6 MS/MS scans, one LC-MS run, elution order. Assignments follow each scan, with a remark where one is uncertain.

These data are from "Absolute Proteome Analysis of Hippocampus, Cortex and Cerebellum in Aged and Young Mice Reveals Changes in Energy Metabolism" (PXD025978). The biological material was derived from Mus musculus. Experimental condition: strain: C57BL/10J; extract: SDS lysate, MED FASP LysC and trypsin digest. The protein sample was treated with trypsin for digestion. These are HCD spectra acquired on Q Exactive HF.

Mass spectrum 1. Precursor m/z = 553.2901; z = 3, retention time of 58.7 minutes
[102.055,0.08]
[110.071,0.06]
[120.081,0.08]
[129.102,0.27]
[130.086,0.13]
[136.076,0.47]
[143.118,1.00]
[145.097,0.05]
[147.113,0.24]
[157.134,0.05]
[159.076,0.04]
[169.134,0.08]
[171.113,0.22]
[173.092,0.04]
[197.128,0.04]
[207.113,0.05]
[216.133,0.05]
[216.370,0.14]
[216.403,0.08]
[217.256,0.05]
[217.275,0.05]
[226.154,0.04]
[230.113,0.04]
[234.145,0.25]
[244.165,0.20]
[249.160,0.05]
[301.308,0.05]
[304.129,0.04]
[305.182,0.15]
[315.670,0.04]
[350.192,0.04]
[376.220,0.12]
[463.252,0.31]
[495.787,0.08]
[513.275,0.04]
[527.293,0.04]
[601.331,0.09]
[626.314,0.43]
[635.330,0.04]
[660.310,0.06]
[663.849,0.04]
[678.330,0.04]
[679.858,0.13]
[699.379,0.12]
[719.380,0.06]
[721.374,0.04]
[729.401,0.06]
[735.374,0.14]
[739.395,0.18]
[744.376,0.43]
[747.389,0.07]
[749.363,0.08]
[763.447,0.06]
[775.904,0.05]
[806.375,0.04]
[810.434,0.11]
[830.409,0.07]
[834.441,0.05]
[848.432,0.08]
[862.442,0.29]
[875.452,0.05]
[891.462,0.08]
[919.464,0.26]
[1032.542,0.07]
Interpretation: GIEGRYATALYSAASK [99%]
Formula: C73H116N20O24
Error: +0.8 ppm
Share of listed intensity explained: 69%
Bonds covered: 11 of 15
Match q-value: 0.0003
Cleavage: one end was not made by the enzyme
Residues whose order the peaks leave open: G1-I2, G4-R5, Y6-T8
Peak annotations:
m/z 147.113: y(1)
m/z 234.145: y(2)
m/z 305.182: y(3)
m/z 376.220: y(4)
m/z 463.252: y(5)
m/z 626.314: y(6)
m/z 739.395: y(7)
m/z 810.434: y(8)
m/z 679.858: y(13)^2+
m/z 744.376: y(14)^2+
m/z 171.113: b(2)
m/z 513.275: b(5)
m/z 848.432: b(8)
m/z 919.464: b(9)
m/z 1032.542: b(10)
m/z 129.102: y(1)-H2O
m/z 130.086: y(1)-NH3
m/z 216.133: y(2)-H2O
m/z 735.374: y(14)-H2O^2+
m/z 830.409: b(8)-H2O
m/z 143.118: a(2)
m/z 891.462: a(9)
m/z 145.097: internal AT-CO
m/z 159.076: internal SA
m/z 173.092: internal AT
m/z 230.113: internal SAA
m/z 102.055: immonium E
m/z 136.076: immonium Y

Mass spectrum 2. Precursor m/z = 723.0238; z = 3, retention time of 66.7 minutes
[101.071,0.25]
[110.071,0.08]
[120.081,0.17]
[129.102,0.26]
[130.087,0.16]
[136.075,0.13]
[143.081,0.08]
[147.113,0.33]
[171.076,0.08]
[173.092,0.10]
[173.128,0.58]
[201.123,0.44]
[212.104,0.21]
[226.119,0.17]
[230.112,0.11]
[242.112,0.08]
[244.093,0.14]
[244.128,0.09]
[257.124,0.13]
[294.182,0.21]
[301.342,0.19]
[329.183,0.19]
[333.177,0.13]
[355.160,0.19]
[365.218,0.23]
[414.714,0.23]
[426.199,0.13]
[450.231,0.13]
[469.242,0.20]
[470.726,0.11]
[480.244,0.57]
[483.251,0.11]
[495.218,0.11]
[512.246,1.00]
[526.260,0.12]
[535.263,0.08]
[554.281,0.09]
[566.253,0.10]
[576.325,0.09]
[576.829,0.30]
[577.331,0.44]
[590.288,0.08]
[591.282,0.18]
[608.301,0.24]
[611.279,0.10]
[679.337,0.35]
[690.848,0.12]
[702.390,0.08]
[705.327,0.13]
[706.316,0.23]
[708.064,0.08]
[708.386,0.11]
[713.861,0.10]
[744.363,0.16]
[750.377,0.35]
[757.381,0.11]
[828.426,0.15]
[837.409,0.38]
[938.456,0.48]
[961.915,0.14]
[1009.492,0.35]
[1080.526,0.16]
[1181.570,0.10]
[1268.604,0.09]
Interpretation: TVQTAAANAASTAATSAAQN(deam)AFK [99%]
Formula: C90H147N27O35
Error: -2.6 ppm
Share of listed intensity explained: 57%
Bonds covered: 17 of 22
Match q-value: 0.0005
Residues whose order the peaks leave open: T1-V2, T4-N8
Peak annotations:
m/z 147.113: y(1)
m/z 294.182: y(2)
m/z 365.218: y(3)
m/z 480.244: y(4)
m/z 608.301: y(5)
m/z 679.337: y(6)
m/z 750.377: y(7)
m/z 837.409: y(8)
m/z 938.456: y(9)
m/z 1009.492: y(10)
m/z 1080.526: y(11)
m/z 1181.570: y(12)
m/z 1268.604: y(13)
m/z 201.123: b(2)
m/z 329.183: b(3)
m/z 757.381: b(8)
m/z 828.426: b(9)
m/z 129.102: y(1)-H2O
m/z 130.087: y(1)-NH3
m/z 483.251: b(5)-H2O
m/z 173.128: a(2)
m/z 143.081: internal AA
m/z 173.092: internal TA
m/z 212.104: internal QT-H2O
m/z 226.119: internal TAA-H2O
m/z 230.112: internal QT
m/z 244.093: internal QN(deam)
m/z 244.128: internal TAA
m/z 257.124: internal AAN
m/z 101.071: immonium Q
m/z 120.081: immonium F

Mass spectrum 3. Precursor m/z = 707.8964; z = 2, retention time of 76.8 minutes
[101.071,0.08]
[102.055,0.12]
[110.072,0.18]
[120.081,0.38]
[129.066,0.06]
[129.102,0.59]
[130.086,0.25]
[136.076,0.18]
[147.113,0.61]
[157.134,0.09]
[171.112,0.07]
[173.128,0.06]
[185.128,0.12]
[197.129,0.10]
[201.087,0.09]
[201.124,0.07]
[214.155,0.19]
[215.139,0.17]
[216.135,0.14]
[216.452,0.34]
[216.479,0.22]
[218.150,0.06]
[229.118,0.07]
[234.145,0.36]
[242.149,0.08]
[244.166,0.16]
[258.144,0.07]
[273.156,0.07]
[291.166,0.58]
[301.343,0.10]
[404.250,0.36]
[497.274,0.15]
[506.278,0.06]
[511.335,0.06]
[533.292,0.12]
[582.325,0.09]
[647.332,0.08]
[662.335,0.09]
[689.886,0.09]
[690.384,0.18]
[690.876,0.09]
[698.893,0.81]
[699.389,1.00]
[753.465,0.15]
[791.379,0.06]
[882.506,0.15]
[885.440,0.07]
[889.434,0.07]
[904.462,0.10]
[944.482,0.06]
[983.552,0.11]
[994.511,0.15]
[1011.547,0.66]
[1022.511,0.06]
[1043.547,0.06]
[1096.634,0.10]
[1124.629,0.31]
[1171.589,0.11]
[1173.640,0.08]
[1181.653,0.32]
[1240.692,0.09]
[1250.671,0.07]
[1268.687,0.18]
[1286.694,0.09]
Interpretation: QILRIEEELGSK [99%]
Formula: C61H107N17O21
Error: -3.2 ppm
Share of listed intensity explained: 71%
Bonds covered: 9 of 11
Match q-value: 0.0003
Cleavage: one end was not made by the enzyme
Residues whose order the peaks leave open: Q1-I2, L3-R4
Peak annotations:
m/z 147.113: y(1)
m/z 234.145: y(2)
m/z 291.166: y(3)
m/z 404.250: y(4)
m/z 533.292: y(5)
m/z 662.335: y(6)
m/z 791.379: y(7)
m/z 904.462: y(8)
m/z 1173.640: y(10)
m/z 242.149: b(2)
m/z 511.335: b(4)
m/z 753.465: b(6)
m/z 882.506: b(7)
m/z 1011.547: b(8)
m/z 506.278: b(8)^2+
m/z 1124.629: b(9)
m/z 1181.653: b(10)
m/z 1268.687: b(11)
m/z 129.102: y(1)-H2O
m/z 130.086: y(1)-NH3
m/z 216.135: y(2)-H2O
m/z 273.156: y(3)-H2O
m/z 994.511: b(8)-NH3
m/z 497.274: b(8)-H2O^2+
m/z 582.325: b(10)-H2O^2+
m/z 1250.671: b(11)-H2O
m/z 101.071: a(1)
m/z 214.155: a(2)
m/z 983.552: a(8)
m/z 1096.634: a(9)
m/z 1240.692: a(11)
m/z 698.893: parent-H2O^2+
m/z 699.389: parent-NH3^2+
m/z 171.112: internal LG
m/z 258.144: internal LGS
m/z 102.055: immonium E

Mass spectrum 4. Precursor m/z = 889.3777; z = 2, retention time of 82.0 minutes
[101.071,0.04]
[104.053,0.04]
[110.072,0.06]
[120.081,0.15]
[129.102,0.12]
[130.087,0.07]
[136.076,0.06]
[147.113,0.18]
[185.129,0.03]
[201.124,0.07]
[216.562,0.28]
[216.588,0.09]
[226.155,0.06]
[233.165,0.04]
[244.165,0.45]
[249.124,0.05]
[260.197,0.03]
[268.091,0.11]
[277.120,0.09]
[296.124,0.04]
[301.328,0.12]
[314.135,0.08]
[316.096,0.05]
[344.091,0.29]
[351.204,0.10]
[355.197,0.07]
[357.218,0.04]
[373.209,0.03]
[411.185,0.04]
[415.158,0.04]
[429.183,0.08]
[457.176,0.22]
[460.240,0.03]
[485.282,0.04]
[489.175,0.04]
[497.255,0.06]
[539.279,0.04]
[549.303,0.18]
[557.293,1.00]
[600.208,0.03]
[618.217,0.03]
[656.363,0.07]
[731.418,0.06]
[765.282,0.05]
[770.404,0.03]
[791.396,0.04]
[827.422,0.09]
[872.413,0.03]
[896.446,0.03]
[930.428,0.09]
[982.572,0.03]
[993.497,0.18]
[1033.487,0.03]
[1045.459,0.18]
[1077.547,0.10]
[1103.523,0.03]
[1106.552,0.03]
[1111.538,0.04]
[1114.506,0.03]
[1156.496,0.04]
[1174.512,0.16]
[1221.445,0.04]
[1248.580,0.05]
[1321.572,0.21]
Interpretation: D(-h2o)DMIFEDCGNVPSEPK [45%] / DD(-h2o)MIFEDCGNVPSEPK [45%]
Positional isomers that this scan does not fully resolve.
Peak annotations (best match):
m/z 147.113: y(1)
m/z 244.165: y(2)
m/z 373.209: y(3)
m/z 460.240: y(4)
m/z 557.293: y(5)
m/z 656.363: y(6)
m/z 770.404: y(7)
m/z 827.422: y(8)
m/z 930.428: y(9)
m/z 1045.459: y(10)
m/z 1174.512: y(11)
m/z 1321.572: y(12)
m/z 344.091: b(3)
m/z 457.176: b(4)
m/z 1221.445: b(11)
m/z 129.102: y(1)-H2O
m/z 130.087: y(1)-NH3
m/z 226.155: y(2)-H2O
m/z 355.197: y(3)-H2O
m/z 539.279: y(5)-H2O
m/z 1156.496: y(11)-H2O
m/z 316.096: a(3)
m/z 429.183: a(4)
m/z 249.124: internal FE-CO
m/z 277.120: internal FE
m/z 296.124: internal PSE-H2O
m/z 314.135: internal PSE
m/z 411.185: internal PSEP
m/z 104.053: immonium M
m/z 120.081: immonium F

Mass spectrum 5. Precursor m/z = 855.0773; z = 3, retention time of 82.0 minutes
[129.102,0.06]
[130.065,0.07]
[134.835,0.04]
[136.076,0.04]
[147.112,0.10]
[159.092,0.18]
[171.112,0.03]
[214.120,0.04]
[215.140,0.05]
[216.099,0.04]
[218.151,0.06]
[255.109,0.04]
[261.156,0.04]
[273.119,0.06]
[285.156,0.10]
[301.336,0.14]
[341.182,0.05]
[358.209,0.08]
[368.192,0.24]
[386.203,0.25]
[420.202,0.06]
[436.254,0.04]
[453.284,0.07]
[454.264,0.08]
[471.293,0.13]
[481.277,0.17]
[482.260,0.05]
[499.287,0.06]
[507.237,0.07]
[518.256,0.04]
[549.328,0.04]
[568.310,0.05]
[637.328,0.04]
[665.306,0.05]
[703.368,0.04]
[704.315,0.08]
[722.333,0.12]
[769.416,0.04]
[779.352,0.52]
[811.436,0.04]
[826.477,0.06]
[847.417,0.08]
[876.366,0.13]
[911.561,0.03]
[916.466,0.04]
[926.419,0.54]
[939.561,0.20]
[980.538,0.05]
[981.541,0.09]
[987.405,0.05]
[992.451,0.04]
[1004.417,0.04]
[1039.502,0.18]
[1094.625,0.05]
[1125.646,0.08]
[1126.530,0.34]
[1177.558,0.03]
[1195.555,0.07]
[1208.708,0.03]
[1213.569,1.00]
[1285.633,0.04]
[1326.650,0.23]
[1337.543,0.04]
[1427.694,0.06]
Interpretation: LLRDNLTLWTSDMQGDGEEQNK [90%]
Formula: C107H171N31O40S
Error: +3.1 ppm
Share of listed intensity explained: 19%
Bonds covered: 10 of 21
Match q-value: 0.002
Cleavage: one end was not made by the enzyme
Residues whose order the peaks leave open: L1-T7, S11-M13, G15-D16, G17-E18, E19-Q20
Peak annotations:
m/z 147.112: y(1)
m/z 261.156: y(2)
m/z 518.256: y(4)
m/z 704.315: y(6)
m/z 876.366: y(8)
m/z 1004.417: y(9)
m/z 1337.543: y(12)
m/z 826.477: b(7)
m/z 939.561: b(8)
m/z 1125.646: b(9)
m/z 129.102: y(1)-H2O
m/z 987.405: y(9)-NH3
m/z 481.277: b(4)-NH3
m/z 911.561: a(8)
m/z 159.092: immonium W

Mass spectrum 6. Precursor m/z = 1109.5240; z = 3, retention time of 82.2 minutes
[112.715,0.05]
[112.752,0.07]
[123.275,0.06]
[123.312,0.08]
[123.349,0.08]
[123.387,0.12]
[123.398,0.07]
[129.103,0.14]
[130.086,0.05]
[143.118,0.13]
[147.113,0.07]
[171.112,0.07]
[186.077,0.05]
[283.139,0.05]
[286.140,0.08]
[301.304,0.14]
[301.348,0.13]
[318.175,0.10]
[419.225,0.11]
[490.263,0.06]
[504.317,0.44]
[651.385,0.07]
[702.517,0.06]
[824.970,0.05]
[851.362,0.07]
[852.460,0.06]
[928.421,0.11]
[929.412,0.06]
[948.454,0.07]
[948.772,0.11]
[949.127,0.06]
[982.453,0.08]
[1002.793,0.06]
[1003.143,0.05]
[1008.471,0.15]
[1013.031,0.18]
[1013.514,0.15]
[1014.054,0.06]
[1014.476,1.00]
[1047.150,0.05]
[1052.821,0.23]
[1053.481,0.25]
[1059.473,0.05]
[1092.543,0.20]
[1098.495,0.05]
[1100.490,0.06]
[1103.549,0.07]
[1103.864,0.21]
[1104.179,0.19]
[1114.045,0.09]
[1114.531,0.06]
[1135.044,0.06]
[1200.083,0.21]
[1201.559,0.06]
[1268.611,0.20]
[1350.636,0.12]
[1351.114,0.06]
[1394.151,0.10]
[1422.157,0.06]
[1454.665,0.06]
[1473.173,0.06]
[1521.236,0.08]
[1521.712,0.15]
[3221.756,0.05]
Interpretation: GIDPTGSYHGDSDLQLERINVYYNEATGNK [90%]
Formula: C143H216N40O52
Error: +0.4 ppm
Share of listed intensity explained: 45%
Bonds covered: 12 of 29
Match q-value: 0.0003
Cleavage: one end was not made by the enzyme
Residues whose order the peaks leave open: G1-I2, P4-T5, G6-Y8, G10-D11, S12-D13, L14-V21, Y22-E25, G28-N29
Peak annotations:
m/z 147.113: y(1)
m/z 318.175: y(3)
m/z 419.225: y(4)
m/z 490.263: y(5)
m/z 1059.473: y(9)
m/z 1013.031: y(17)^2+
m/z 1114.045: y(19)^2+
m/z 1200.083: y(21)^2+
m/z 1268.611: y(22)^2+
m/z 1422.157: y(25)^2+
m/z 1521.236: y(27)^2+
m/z 1014.476: y(27)^3+
m/z 1052.821: y(28)^3+
m/z 171.112: b(2)
m/z 286.140: b(3)
m/z 928.421: b(9)
m/z 1454.665: b(26)^2+
m/z 129.103: y(1)-H2O
m/z 130.086: y(1)-NH3
m/z 143.118: a(2)
m/z 1103.864: parent-NH3^3+